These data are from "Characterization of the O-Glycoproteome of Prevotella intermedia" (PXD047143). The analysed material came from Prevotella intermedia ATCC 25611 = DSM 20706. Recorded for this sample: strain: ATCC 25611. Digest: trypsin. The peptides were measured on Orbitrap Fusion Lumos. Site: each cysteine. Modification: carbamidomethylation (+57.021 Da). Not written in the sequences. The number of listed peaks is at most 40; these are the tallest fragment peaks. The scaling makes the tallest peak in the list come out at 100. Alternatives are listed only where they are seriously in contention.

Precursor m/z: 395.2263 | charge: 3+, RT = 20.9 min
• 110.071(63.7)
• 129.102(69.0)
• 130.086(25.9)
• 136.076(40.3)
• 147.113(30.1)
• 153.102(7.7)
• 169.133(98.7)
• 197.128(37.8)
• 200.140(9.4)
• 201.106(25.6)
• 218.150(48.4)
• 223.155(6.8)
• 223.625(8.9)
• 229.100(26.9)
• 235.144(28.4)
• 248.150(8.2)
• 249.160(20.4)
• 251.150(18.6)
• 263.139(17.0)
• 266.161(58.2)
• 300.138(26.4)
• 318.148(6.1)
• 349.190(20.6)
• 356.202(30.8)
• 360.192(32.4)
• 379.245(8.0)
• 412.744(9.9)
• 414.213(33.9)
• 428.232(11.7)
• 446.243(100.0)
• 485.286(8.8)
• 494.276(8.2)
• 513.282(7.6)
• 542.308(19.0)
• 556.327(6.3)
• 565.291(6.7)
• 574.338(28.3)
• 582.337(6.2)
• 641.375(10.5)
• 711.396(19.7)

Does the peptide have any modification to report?
No, there is none to report.

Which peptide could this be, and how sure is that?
{"PVYLHKPMAK": 0.99}

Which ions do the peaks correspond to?
imm. H 110.071, y1-H2O+ 129.102, y1-NH3+ 130.086, imm. Y 136.076, y1+ 147.113, a2+ 169.133, b2+ 197.128, y2-H2O+ 200.140, internal-PM-CO 201.106, y2+ 218.150, internal-LH-CO 223.155, y4++ 223.625, internal-PM 229.100, internal-VY-CO 235.144, internal-LH 251.150, internal-VY 263.139, internal-HK 266.161, internal-PMA 300.138, y3+ 349.190, y6++ 356.202, b3+ 360.192, internal-LHK 379.245, y7++ 412.744, internal-YLH 414.213, y4-H2O+ 428.232, y4+ 446.243, y8++ 494.276, internal-VYLH 513.282, internal-YLHK 542.308, y5+ 574.338, y6+ 711.396

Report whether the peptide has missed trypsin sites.
None were missed.

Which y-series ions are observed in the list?
y1, y2, y3, y4, y5, y6, y7 and y8.

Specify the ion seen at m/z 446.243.
At m/z 446.243: y4+, corresponding to the last 4 residues (PMAK), charge 1+.